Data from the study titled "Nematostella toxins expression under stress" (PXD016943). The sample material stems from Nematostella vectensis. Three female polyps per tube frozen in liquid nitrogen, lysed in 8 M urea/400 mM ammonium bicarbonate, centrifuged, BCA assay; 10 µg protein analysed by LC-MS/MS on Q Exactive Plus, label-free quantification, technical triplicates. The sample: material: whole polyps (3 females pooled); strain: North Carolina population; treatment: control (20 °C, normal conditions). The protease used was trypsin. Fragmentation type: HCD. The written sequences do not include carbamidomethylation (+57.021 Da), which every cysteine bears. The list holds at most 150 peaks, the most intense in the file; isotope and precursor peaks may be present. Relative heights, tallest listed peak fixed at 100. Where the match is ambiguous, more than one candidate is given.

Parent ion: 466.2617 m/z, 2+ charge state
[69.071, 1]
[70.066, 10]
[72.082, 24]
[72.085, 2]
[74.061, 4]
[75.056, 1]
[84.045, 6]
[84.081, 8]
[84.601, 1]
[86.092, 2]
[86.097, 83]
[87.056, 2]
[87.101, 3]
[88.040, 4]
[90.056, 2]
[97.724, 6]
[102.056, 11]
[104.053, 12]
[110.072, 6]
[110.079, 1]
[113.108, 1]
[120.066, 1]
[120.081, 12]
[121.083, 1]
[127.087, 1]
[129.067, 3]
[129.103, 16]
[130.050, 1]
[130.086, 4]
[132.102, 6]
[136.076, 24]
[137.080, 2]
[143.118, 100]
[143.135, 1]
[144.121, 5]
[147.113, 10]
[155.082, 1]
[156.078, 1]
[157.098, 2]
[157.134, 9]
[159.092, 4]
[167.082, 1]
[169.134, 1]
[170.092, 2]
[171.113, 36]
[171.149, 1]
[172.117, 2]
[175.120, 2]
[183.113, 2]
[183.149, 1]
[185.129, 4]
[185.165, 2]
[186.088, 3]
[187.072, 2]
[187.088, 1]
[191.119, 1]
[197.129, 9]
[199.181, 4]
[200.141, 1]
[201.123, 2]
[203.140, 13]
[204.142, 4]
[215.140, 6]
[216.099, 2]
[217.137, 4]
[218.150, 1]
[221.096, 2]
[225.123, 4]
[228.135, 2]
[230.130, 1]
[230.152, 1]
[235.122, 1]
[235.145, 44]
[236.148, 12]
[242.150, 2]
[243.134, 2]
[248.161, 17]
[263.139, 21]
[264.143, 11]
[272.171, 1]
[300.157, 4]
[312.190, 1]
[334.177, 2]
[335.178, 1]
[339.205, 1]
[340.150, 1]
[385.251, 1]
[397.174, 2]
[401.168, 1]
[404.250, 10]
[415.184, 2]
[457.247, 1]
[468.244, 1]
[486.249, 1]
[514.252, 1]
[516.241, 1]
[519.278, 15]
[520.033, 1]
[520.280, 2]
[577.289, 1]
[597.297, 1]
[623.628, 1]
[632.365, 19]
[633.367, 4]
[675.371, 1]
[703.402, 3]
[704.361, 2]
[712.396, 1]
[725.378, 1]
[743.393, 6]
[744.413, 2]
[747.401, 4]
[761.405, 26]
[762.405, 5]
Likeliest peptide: GLEIDGVTK
Confidence in the match: almost certain, 99%
Could also be: none found
Mods: none; Molecular formula: C40H70N10O15; Theoretical neutral mass: 930.5022 Da; Error: +7.1 ppm; Share of listed intensity explained: 59%; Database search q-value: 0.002; Protein match: Laminin G domain-containing protein (NEMVEDRAFT_v1g245332, A7SHM6); Protein's organism: Nematostella vectensis; Order not fixed by the main ion series: G1-L2, G6-V7
Peak identities:
m/z 147.11: y1
m/z 248.16: y2
m/z 404.25: y4
m/z 519.28: y5
m/z 632.37: y6
m/z 761.41: y7
m/z 171.11: b2
m/z 300.16: b3
m/z 129.10: y1-H2O
m/z 130.09: y1-NH3
m/z 230.15: y2-H2O
m/z 743.39: y7-H2O
m/z 143.12: a2
m/z 157.10: internal-GV
m/z 183.11: internal-VT-H2O
m/z 201.12: internal-VT
m/z 215.14: internal-LE-CO
m/z 225.12: internal-LE-H2O
m/z 243.13: internal-LE
m/z 415.18: internal-EIDG
m/z 72.08: imm V
m/z 74.06: imm T
m/z 84.05: imm E-H2O
m/z 84.08: imm K-NH3
m/z 86.10: imm L/I
m/z 88.04: imm D
m/z 102.06: imm E
m/z 87.10: imm L/I M+1
m/z 144.12: a2 M+1
m/z 172.12: b2 M+1
m/z 520.28: y5 M+1
m/z 633.37: y6 M+1
m/z 762.41: y7 M+1